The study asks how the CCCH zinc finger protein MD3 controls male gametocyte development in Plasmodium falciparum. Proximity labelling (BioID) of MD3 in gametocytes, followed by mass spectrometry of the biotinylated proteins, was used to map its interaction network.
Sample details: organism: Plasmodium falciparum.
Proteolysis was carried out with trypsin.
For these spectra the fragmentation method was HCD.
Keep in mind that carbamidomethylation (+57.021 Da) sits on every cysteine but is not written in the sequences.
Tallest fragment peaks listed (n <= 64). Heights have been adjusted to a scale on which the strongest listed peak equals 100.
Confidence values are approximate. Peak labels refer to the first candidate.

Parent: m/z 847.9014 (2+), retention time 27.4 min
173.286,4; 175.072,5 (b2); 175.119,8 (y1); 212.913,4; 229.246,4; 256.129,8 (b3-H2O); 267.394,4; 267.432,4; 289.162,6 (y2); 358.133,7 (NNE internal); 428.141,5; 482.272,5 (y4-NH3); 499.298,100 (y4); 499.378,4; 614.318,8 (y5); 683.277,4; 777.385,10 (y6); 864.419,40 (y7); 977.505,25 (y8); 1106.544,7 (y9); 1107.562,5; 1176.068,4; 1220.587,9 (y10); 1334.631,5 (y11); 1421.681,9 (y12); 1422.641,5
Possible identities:
1. SSVSNNELSYDPINR - near certain
PTMs: none
Molecular formula: C70H111N21O28
Explained intensity: 84%
Bonds covered: 12 of 14
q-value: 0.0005
Observed mass: 1693.788 Da